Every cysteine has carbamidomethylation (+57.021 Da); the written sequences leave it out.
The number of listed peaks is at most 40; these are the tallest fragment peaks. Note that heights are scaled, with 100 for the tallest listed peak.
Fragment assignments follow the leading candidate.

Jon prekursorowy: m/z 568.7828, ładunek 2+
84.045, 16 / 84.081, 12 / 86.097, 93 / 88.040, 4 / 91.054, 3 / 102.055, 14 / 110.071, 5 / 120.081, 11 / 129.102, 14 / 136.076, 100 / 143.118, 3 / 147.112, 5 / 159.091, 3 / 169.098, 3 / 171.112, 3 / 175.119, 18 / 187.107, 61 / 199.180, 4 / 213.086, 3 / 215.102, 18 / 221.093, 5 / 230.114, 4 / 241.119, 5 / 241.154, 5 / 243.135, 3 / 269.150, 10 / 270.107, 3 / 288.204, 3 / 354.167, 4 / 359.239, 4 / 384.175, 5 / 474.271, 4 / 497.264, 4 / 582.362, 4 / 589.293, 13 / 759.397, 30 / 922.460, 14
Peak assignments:
86.097  Imm-L/I
88.040  a1
136.076  Imm-Y
143.118  GI-CO internal
171.112  GI internal
175.119  y1
187.107  a2
215.102  b2
221.093  YG internal
288.204  y2
359.239  y3
474.271  y4
589.293  y5
759.397  y7
922.460  y8
Peptide matches:
#1 DVYGIDDALR | 0.99
Mods: none
Theoretical neutral mass: 1135.5510 Da
Mass error: +0.1 ppm
Bond coverage: 7 of 9
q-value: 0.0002
Source protein: Glutamate 5-kinase (proB, P0A7B7)
Protein positions: 190-199
Order taken from the database: D1-V2, G4-I5

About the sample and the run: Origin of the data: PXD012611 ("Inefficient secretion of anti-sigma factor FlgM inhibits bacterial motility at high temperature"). Organism: Escherichia coli. Protein digestion was performed with trypsin. MS/MS acquired on Q Exactive.